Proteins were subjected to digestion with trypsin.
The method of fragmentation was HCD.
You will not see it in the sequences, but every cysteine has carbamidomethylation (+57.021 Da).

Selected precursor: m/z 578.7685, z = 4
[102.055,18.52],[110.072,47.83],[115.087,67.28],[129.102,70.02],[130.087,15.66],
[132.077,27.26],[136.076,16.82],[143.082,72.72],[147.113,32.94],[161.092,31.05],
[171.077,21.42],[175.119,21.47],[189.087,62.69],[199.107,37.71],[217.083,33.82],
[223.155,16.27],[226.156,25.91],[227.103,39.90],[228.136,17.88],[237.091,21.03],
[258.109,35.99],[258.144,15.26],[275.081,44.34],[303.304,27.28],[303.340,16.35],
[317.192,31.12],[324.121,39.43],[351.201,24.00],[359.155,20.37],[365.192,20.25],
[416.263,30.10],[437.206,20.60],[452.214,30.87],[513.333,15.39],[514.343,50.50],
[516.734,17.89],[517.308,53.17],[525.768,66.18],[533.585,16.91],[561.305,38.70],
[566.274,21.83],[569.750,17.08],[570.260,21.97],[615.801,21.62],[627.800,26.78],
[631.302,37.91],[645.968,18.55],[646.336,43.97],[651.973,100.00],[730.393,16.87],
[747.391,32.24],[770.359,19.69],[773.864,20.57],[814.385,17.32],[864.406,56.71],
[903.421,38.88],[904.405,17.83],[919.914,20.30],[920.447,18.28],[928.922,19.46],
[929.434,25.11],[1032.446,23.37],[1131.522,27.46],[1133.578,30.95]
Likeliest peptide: AADTPETSDAVHTEQKPEEEK [0.90]
Modifications: none; Chemical formula: C95H150N26O41; Theoretical neutral mass: 2311.0452 Da; Precursor error: -0.1 ppm; Explained intensity: 34%; Backbone bonds with an ion: 9 of 20; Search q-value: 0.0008; Observed mass: 2311.045 Da; Residues whose order the peaks leave open: T7-S8, D9-V11, H12-K16, P17-E20
Assigned peaks: {"y1": 147.113, "y5": 631.302, "y10++": 627.800, "y13++": 770.359, "y15++": 864.406, "y16++": 928.922, "y17+++": 651.973, "b2": 143.082, "b3": 258.109, "b4": 359.155, "y1-H2O": 129.102, "y1-NH3": 130.087, "y2-H2O": 258.144, "y16-H2O++": 919.914, "a2": 115.087, "imm E": 102.055, "imm H": 110.072}